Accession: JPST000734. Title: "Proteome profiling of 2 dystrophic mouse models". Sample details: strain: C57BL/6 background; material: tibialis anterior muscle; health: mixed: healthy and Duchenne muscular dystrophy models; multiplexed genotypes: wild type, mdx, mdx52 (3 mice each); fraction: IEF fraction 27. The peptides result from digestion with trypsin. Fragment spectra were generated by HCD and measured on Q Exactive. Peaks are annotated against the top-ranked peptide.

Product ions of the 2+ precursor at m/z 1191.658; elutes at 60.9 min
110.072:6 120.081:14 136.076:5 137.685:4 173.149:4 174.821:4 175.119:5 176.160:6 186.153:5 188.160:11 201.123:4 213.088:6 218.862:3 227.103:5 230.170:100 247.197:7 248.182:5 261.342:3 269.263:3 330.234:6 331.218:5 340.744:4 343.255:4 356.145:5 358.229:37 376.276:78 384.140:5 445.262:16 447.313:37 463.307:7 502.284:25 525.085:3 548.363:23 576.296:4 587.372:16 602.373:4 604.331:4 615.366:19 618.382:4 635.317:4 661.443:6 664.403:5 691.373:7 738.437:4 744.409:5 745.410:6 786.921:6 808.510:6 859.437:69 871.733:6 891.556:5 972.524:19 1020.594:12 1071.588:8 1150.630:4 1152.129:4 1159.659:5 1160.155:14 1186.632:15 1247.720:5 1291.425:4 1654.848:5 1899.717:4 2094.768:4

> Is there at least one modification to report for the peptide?
Yes, a TMT 6/10/11-plex tag on the N-terminus, oxidation on M12 and a TMT 6/10/11-plex tag on K17.

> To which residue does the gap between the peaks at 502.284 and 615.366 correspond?
The interval measures 113.082 and matches leucine or isoleucine (L/I), residue mass 113.084.

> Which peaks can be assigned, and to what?
mz,ion
120.08,immonium F
230.17,cleaved tag
330.23,a1
358.23,b1
376.28,y1
445.26,b2
447.31,y2
502.28,b3
548.36,y3
587.37,a4
615.37,b4
661.44,y4
744.41,b5
808.51,y5
859.44,b6
891.56,y6-CH4SO
972.52,b7
1020.59,y7-CH4SO
1071.59,b8
1159.66,prec-CH4SO++
1247.72,y9-CH4SO

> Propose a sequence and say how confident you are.
[TMT6plex]-QSGIEDLVNIEM[Oxidation]FLTAK[TMT6plex]
How sure: high

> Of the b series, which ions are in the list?
b1, b2, b3, b4, b5, b6, b7 and b8.

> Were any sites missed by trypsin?
Count: 0.

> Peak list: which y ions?
y1, y2, y3, y4 and y5.